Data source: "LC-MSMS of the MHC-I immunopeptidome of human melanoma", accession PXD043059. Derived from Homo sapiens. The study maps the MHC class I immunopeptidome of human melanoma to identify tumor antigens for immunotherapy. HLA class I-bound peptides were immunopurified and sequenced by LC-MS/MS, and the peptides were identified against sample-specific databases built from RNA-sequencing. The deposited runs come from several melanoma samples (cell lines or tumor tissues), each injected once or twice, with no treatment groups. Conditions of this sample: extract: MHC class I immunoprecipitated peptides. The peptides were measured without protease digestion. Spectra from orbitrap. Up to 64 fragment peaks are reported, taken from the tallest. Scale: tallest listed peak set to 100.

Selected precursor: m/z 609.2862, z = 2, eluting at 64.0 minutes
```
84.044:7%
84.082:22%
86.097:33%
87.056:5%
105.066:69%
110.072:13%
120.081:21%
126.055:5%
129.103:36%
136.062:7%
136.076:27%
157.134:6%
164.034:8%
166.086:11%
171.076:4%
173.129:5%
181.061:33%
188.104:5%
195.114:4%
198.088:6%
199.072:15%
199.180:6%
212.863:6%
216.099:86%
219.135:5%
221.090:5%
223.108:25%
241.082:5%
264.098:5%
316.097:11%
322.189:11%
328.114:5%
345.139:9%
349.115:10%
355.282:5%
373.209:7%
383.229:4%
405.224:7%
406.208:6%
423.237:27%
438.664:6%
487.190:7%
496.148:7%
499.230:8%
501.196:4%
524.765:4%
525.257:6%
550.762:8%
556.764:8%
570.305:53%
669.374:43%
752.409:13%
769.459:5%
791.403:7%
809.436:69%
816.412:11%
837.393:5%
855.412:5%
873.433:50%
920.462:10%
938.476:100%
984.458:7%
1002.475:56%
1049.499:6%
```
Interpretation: SQEGM[+15.9949]VFTRF [confident, 99%]
Modifications: oxidation on M5
Formula: C53H80N14O17S
Mass error: +2.6 ppm
Matched intensity: 58%
Bonds covered: 8 of 9
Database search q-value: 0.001
Source protein: Putative RNA polymerase II subunit B1 CTD phosphatase RPAP2 (RPAP2, Q8IXW5)
Species: Homo sapiens
Precursor neutral mass: 1216.558 Da
Stretches of unproven order: S1-Q2
Peak assignments:
```
84.044:7% = imm(E-H2O)
84.082:22% = ?
86.097:33% = ?
87.056:5% = ?
105.066:69% = ?
110.072:13% = ?
120.081:21% = imm(F)
126.055:5% = ?
129.103:36% = ?
136.062:7% = ?
136.076:27% = ?
157.134:6% = ?
164.034:8% = ?
166.086:11% = y_1
171.076:4% = ?
173.129:5% = ?
181.061:33% = ?
188.104:5% = a_2
195.114:4% = ?
198.088:6% = b_2-H2O
199.072:15% = b_2-NH3
199.180:6% = ?
212.863:6% = ?
216.099:86% = b_2
219.135:5% = ?
221.090:5% = ?
223.108:25% = ?
241.082:5% = ?
264.098:5% = ?
316.097:11% = ?
322.189:11% = y_2
328.114:5% = b_3-NH3
345.139:9% = b_3
349.115:10% = ?
355.282:5% = ?
373.209:7% = ?
383.229:4% = ?
405.224:7% = y_3-H2O
406.208:6% = y_3-NH3
423.237:27% = y_3
438.664:6% = ?
487.190:7% = ?
496.148:7% = ?
499.230:8% = ?
501.196:4% = ?
524.765:4% = ?
525.257:6% = ?
550.762:8% = ?
556.764:8% = y_9-H2O^2
570.305:53% = y_4
669.374:43% = y_5
752.409:13% = y_6-CH4SO
769.459:5% = ?
791.403:7% = ?
809.436:69% = y_7-CH4SO
816.412:11% = y_6
837.393:5% = ?
855.412:5% = ?
873.433:50% = y_7
920.462:10% = ?
938.476:100% = y_8-CH4SO
984.458:7% = y_8-H2O
1002.475:56% = y_8
1049.499:6% = ?
```